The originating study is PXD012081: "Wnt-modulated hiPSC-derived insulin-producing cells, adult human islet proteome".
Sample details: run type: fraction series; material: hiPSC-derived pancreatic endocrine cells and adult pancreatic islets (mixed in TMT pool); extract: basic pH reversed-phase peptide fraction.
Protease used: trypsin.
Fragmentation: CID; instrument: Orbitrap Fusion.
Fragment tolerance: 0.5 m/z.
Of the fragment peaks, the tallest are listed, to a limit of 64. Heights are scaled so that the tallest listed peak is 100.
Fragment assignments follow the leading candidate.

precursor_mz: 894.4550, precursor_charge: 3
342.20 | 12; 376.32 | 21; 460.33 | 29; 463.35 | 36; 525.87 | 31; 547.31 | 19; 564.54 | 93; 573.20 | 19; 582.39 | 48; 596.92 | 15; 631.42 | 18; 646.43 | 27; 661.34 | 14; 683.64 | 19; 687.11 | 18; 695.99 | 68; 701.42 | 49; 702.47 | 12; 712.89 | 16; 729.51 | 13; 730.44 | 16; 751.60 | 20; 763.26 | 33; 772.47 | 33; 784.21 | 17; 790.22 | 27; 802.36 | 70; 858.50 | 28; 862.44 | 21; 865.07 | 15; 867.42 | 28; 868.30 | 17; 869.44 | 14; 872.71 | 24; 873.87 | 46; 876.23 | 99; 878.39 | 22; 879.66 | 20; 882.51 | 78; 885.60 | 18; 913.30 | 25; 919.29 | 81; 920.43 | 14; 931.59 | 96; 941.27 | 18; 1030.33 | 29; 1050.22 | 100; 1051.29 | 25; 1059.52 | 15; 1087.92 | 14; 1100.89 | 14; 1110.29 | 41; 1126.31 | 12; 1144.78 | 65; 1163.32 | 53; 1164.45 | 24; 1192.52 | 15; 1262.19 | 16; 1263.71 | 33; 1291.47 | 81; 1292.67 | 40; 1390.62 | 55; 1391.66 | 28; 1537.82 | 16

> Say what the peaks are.
376.32 (y1), 463.35 (y2), 564.54 (y3), 701.42 (y4), 802.36 (y5), 931.59 (y6), 1030.33 (y7), 631.42 (y14^3), 661.34 (b4), 790.22 (b5), 919.29 (b6), 460.33 (b6^2), 1050.22 (b7), 1163.32 (b8), 1537.82 (b11), 876.23 (b13^2), 1059.52 (b16^2), 1110.29 (b17^2), 547.31 (y3-17), 913.30 (y6-18), 1100.89 (b17-18^2), 646.43 (y9^2 or b9^2), 695.99 (y10^2 or b10^2), 1291.47 (b9 or y9), 1390.62 (y10 or b10), 702.47 (y4 isotope), 920.43 (b6 isotope), 1051.29 (b7 isotope), 1164.45 (b8 isotope)

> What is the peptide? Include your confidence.
[TMT6plex]-SESQEEMLQVFNVETHTSK[TMT6plex]
Reliability: firm

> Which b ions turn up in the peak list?
b4, b5, b6, b7, b8, b11, b13, b16 and b17.

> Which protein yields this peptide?
HEAT repeat-containing protein 1 (HEATR1, Q9H583), residues 1490 to 1508.

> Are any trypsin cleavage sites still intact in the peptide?
No, none.